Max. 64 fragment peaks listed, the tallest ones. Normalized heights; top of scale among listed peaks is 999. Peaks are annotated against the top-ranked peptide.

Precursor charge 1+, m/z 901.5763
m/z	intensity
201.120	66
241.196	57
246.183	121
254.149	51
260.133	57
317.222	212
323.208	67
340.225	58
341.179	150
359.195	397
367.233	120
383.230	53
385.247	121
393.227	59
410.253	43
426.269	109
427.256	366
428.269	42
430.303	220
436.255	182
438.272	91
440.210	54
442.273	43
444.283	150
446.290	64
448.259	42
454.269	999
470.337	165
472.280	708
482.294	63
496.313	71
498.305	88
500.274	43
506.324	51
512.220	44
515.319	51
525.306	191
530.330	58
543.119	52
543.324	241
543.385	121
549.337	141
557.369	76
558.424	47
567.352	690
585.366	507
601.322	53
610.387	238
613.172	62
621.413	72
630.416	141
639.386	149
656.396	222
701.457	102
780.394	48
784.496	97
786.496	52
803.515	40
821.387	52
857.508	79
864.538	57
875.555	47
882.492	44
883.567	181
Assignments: b2 201.120; y2 246.183; y3 317.222; b4-H2O 341.179; b4 359.195; int(LASL) 385.247; y4 430.303; a5 444.283; b5-H2O 454.269; b5 472.280; y5 543.385; a6 557.369; b6-H2O 567.352; b6 585.366; y6 630.416; b7 656.396; y7 701.457; b8 784.496; precursor-H2O 883.567
Interpretation: SLASLLAKV
Posterior probability: 99%
Modified residues: none
Elemental formula: C41H76N10O12
Mass error: +5.1 ppm
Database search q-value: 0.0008
Source protein: Dual E2 ubiquitin-conjugating enzyme/E3 ubiquitin-protein ligase BIRC6 (BIRC6, Q9NR09)
Protein positions: 1258-1266
Order not fixed by the main ion series: S1-L2

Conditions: The sample derives from Homo sapiens. Recorded for this sample: material: pancreatic islets; clinical group: non-diabetic donor; treatment: none (untreated); extract: HLA class I-bound peptides (W6/32 immunoprecipitation). These peptides were analyzed without prior protease digestion. Instrument | timsTOF SCP.